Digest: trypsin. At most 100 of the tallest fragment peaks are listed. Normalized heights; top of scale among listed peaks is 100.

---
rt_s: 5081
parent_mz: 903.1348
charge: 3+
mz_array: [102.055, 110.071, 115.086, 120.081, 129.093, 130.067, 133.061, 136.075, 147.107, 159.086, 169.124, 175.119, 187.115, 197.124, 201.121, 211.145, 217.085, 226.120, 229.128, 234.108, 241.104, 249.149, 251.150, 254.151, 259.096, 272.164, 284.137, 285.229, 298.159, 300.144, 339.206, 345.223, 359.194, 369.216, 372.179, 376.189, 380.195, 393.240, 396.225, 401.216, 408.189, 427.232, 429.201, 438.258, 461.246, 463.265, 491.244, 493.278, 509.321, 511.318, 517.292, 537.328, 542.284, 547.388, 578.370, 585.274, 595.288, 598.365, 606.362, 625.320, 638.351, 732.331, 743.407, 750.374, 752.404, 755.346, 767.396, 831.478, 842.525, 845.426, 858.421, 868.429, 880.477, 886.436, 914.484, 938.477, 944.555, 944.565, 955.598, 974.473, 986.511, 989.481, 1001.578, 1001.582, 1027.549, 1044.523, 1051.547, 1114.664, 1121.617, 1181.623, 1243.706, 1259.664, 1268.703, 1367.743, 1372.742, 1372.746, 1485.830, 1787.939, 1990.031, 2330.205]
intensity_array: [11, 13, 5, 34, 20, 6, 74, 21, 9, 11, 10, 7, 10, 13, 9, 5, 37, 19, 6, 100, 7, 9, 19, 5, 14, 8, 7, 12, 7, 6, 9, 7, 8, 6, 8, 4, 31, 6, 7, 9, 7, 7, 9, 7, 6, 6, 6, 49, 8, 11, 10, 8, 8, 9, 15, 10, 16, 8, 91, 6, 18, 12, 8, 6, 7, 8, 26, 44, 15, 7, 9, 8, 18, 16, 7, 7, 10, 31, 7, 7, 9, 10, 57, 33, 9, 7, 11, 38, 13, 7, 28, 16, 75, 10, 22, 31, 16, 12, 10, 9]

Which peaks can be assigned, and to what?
{"imm(E)": 102.06, "imm(H)": 110.07, "imm(F)": 120.08, "y1": 133.06, "int LS": 201.12, "int LP": 211.15, "y2-NH3": 217.09, "int PQ": 226.12, "y2": 234.11, "b2": 251.15, "int LPQ": 339.21, "int SGIT": 359.19, "int IEE": 372.18, "b3": 380.20, "int PQLG": 396.23, "int GIEE": 429.20, "y5": 491.24, "b4": 493.28, "a5": 578.37, "b5": 606.36, "int PQLGIE": 638.35, "b7": 831.48, "y9-NH3": 886.44, "b8": 944.56, "b18-H2O^2+": 986.51, "b9": 1001.58, "b10": 1114.66, "b11": 1243.71, "b12": 1372.75, "b13": 1485.83, "b16-NH3": 1787.94, "b18": 1990.03}

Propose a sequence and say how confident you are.
LHEILPQLGIEEIFGDNANLSGITN
Estimated probability: 99%